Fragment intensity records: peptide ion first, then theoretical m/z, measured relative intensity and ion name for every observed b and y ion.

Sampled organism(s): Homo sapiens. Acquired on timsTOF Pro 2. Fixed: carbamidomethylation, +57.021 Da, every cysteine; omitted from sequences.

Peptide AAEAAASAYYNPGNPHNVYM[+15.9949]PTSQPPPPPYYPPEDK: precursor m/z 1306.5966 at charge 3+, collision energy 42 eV
572.267[14] b7;
585.288[13] y5;
643.305[6] b8;
698.843[26] y12++;
748.351[23] y6;
905.438[19] y16++;
969.431[20] b10;
981.442[100] b19++;
1261.556[6] b24++;
1556.711[16] y27++

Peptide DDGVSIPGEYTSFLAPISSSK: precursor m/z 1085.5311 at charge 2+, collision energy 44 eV
231.061[38] b2;
288.083[30] b3;
321.177[38] y3;
387.151[35] b4;
408.209[34] y4;
474.183[19] b5;
587.267[100] b6;
618.346[64] y6;
684.320[30] b7;
689.383[55] y7;
802.467[16] y8;
870.384[17] b9;
949.535[14] y9;
1033.447[41] b10;
1036.567[27] y10;
1137.615[8] y11;
1300.678[18] y12;
1583.795[33] y15

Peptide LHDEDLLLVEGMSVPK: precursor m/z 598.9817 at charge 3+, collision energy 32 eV
244.166[26] y2;
251.150[51] b2;
343.234[25] y3;
366.177[54] b3;
423.723[60] y8++;
430.266[30] y4;
475.253[62] b8++;
480.265[11] y9++;
495.220[12] b4;
524.787[33] b9++;
561.307[25] y5;
610.247[100] b5;
617.819[22] b11++;
618.328[38] y6;
723.331[44] b6;
747.371[55] y7;
836.415[67] b7;
841.427[44] y15++;
846.439[11] y8;
949.499[24] b8;
959.523[22] y9

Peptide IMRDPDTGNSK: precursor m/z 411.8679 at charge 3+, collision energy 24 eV
253.632[100] y5++;
405.209[67] y4;
495.236[63] y9++;
506.257[69] y5;
516.260[28] b4;
544.245[52] b10++;
560.756[77] y10++;
718.337[13] y7;
833.364[36] y8

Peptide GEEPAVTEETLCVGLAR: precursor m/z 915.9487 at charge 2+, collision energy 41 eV
316.114[55] b3;
413.167[33] b4;
416.262[100] y4;
484.204[40] b5;
515.330[61] y5;
583.272[79] b6;
675.361[28] y6;
684.320[24] b7;
788.445[40] y7;
813.362[31] b8;
889.492[11] y8;
1018.535[26] y9;
1043.453[23] b10;
1248.625[12] y11

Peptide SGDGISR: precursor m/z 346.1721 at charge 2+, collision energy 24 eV
317.109[70] b4;
375.235[26] y3;
430.193[63] b5;
432.257[93] y4;
604.305[100] y6

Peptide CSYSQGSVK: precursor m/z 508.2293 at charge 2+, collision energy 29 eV
246.181[49] y2;
333.213[41] y3;
390.235[65] y4;
411.133[20] b3;
498.165[32] b4;
518.293[18] y5;
605.325[100] y6;
626.224[6] b5;
768.389[16] y7;
855.421[51] y8;
869.346[14] b8

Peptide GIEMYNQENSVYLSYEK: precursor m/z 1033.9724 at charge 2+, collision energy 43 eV
300.155[51] b3;
431.196[27] b4;
439.219[70] y3;
526.251[55] y4;
594.259[100] b5;
639.335[23] y5;
708.302[26] b6;
802.398[26] y6;
836.361[15] b7;
901.467[12] y7;
965.403[45] b8;
988.499[12] y8;
1102.542[12] y9;
1231.584[13] y10;
1265.547[12] b11

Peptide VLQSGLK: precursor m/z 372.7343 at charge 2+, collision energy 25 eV
213.160[33] b2;
260.197[77] y2;
317.218[12] y3;
341.218[25] b3;
404.250[33] y4;
532.309[100] y5;
645.393[86] y6

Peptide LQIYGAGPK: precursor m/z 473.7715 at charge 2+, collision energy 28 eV
242.150[12] b2;
301.187[15] y3;
355.234[20] b3;
372.224[9] y4;
429.246[56] y5;
575.319[11] b5;
592.309[67] y6;
705.393[100] y7;
833.452[23] y8

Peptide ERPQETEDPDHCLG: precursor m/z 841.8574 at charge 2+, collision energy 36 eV
349.154[88] y3;
486.213[46] y4;
640.305[42] b5;
698.293[100] y6;
870.395[48] b7;
985.422[84] b8;
1043.410[22] y9;
1197.502[74] b10;
1334.561[20] b11

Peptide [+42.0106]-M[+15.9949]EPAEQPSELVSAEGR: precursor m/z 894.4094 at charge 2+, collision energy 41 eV
232.140[22] y2;
319.096[24] b2;
361.183[37] y3;
416.149[11] b3;
432.220[8] y4;
487.186[21] b4;
519.252[100] y5;
616.228[36] b5;
618.321[27] y6;
731.405[29] y7;
744.287[42] b6;
841.340[21] b7;
860.447[5] y8;
928.372[18] b8;
947.479[16] y9;
1044.532[62] y10;
1172.591[19] y11;
1301.633[13] y12

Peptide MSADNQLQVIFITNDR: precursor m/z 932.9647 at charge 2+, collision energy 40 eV
290.117[19] b3;
290.146[16] y2;
404.189[38] y3;
405.144[15] b4;
505.237[45] y4;
519.187[44] b5;
618.321[26] y5;
647.245[7] b6;
760.329[16] b7;
765.389[100] y6;
878.473[38] y7;
888.388[26] b8;
977.541[33] y8;
987.456[14] b9;
1100.541[26] b10;
1105.600[30] y9;
1218.684[7] y10;
1247.609[8] b11